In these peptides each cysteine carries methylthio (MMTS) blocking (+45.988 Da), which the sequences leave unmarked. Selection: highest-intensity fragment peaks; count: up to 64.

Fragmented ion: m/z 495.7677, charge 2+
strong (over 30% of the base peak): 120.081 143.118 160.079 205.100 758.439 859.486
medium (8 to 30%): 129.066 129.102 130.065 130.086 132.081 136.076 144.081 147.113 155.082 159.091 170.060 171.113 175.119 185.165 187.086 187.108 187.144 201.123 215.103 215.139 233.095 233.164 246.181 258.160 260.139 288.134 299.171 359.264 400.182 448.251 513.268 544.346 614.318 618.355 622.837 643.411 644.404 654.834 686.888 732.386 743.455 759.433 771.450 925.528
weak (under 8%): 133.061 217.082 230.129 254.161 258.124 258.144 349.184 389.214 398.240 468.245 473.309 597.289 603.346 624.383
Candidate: MTDVANLVK (very strong)
PTMs: none
Chemical formula: C42H75N11O14S
Calculated mass: 989.5216 Da
Mass error: -0.7 ppm
Protein: Biotin carboxyl carrier protein of acetyl-CoA carboxylase (AXG93_3932s1090, A0A176VKB0)
Residues: 103-111
Measured neutral mass: 989.521 Da
Specificity: one end was not made by the enzyme
Residues whose order the peaks leave open: none
Peak annotations:
m/z 147.113: y1
m/z 246.181: y2
m/z 359.264: y3
m/z 473.309: y4
m/z 544.346: y5
m/z 643.411: y6
m/z 758.439: y7
m/z 859.486: y8
m/z 233.095: b2
m/z 129.102: y1-H2O
m/z 130.086: y1-NH3
m/z 205.100: a2
m/z 299.171: ANL internal
m/z 398.240: VANL internal
m/z 400.182: DVAN internal

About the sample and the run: In terms of species, the sample is from Marchantia polymorpha. Proteolysis was carried out with trypsin. Fragment spectra were generated by HCD and measured on Orbitrap Exploris 480.